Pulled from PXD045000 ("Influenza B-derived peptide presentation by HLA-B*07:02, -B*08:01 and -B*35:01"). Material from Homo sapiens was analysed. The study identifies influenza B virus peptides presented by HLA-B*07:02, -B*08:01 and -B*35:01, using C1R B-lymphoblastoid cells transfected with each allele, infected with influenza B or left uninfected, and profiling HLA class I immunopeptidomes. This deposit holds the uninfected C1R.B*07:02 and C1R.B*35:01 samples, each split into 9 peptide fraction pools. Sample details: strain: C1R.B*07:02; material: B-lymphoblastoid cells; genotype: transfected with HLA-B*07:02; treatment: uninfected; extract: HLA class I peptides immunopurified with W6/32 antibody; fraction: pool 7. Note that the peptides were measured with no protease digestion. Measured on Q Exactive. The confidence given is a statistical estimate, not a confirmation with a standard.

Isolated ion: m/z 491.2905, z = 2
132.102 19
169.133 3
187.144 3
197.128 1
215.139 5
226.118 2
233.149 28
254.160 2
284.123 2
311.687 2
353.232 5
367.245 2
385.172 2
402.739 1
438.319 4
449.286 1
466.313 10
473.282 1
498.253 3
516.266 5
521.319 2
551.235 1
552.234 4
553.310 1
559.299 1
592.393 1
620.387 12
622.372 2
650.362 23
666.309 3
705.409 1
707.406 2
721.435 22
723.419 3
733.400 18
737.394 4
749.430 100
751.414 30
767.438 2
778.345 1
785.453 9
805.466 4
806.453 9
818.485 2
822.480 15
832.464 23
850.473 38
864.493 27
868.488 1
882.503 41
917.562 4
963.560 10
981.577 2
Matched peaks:
749.43  b7
882.50  y8
850.47  b8
233.15  y2
864.49  y8-H2O
650.36  internal PRLPGE
832.46  b8-H2O
721.44  a7
132.10  y1
822.48  a8
620.39  b6
466.31  b4
785.45  y7
353.23  b3
215.14  y2-H2O
516.27  y5
438.32  a4
498.25  y5-H2O
169.13  a2
521.32  internal PRLPG
284.12  internal PGE
767.44  y7-H2O
385.17  internal PGET
254.16  internal PR
367.25  internal PRL
981.58  p
197.13  b2
449.29  b4-NH3
592.39  a6
Candidate sequences: {"VPRLPGETL": "secure"}
Modified residues: none
Formula: C44H76N12O13
Calculated mass: 980.5655 Da
Precursor mass error: +1.0 ppm
Share of listed intensity explained: 79%
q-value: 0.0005
Measured neutral mass: 980.566 Da